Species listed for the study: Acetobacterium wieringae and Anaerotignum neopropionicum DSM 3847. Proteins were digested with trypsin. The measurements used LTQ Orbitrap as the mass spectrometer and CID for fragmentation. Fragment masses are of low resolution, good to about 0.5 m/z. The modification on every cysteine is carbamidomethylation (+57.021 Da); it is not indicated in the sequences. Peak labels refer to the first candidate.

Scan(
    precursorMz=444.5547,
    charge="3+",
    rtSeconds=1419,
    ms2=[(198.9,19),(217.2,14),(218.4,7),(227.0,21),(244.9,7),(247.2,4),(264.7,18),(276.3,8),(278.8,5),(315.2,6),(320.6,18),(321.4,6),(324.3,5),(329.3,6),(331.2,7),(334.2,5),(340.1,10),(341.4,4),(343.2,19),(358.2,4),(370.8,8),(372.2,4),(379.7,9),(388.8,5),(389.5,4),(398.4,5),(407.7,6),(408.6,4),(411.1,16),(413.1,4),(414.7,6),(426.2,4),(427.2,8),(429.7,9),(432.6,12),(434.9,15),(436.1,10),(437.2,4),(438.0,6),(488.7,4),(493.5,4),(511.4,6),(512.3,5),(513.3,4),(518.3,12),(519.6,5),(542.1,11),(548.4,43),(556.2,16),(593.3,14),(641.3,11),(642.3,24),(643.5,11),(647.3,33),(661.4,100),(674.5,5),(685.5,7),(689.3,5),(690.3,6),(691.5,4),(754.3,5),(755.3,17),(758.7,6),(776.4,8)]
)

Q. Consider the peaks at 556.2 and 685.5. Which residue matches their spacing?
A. gap=129.3; residue=glutamate (E); residue mass=129.0

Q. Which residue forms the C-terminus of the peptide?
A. Lysine (K).

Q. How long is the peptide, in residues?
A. 11 residues in total.

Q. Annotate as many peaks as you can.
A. 276.3 (y2) | 278.8 (b5^2+) | 324.3 (y5^2+) | 343.2 (b6^2+) | 388.8 (y6^2+) | 407.7 (b7^2+) | 518.3 (y4) | 556.2 (b5) | 593.3 (b10^2+) | 647.3 (y5) | 685.5 (b6) | 776.4 (y6)

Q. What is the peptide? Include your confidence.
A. YHAALEEELEK (high, 99%)

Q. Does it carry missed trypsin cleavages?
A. No, none.